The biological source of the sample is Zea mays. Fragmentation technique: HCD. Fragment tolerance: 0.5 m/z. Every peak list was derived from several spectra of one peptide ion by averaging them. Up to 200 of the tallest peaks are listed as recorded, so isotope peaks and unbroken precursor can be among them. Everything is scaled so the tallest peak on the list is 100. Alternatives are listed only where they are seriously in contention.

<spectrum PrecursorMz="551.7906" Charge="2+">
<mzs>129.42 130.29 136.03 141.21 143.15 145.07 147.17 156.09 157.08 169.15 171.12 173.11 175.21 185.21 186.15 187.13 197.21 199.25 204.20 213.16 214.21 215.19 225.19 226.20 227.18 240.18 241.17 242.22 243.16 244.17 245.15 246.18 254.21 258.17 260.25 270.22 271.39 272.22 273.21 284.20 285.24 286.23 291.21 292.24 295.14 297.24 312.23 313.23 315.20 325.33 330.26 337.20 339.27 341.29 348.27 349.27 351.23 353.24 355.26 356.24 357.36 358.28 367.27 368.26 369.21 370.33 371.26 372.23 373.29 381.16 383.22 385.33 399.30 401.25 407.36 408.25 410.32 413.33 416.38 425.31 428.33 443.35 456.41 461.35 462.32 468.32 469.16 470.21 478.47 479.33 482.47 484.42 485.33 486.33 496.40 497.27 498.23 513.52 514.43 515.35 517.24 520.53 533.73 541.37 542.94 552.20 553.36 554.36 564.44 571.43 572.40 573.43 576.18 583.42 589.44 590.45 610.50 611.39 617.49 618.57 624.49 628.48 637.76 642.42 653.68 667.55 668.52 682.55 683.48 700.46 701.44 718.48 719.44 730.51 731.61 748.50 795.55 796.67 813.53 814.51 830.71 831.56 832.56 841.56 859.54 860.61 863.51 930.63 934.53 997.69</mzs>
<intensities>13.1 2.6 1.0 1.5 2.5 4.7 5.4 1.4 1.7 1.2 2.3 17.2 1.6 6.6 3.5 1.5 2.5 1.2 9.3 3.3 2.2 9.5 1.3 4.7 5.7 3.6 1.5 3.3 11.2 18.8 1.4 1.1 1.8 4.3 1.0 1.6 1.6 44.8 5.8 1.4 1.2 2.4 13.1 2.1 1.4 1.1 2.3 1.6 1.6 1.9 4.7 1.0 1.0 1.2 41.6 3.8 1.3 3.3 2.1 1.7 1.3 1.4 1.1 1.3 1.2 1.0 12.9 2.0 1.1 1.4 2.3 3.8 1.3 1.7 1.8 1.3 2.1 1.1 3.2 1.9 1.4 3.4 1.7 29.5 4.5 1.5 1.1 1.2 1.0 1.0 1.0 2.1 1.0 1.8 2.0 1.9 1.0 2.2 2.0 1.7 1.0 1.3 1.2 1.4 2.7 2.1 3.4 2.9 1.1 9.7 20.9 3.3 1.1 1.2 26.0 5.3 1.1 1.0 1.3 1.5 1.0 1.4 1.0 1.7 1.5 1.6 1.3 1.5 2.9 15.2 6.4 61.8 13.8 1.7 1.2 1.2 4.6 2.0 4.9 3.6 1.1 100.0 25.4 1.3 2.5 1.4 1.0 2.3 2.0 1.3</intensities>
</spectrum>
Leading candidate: DGVLEQIGSGK
Probability correct: 99%
PTMs: none
Calculated mass: 1101.5666 Da
Matched intensity: 65%
Cleavages seen: 9 of 10
Labelled peaks: 831.56 y8, 718.48 y7, 272.22 b3, 348.27 y4, 461.35 y5, 589.44 y6, 832.56 y8 isotope, 572.40 y6-NH3, 244.17 a3, 173.11 b2, 700.46 y7-H2O, 719.44 y7 isotope, 291.21 y3, 571.43 y6-H2O, 204.20 y2, 147.17 y1, 590.45 y6 isotope, 813.53 y8-H2O, 330.26 y4-H2O, 145.07 a2, 795.55 b8-NH3, 462.32 y5 isotope, 385.33 b4, 443.35 y5-H2O, 573.43 y6-NH3 isotope, 930.63 y9, 496.40 b5-H2O, 796.67 b8-NH3 isotope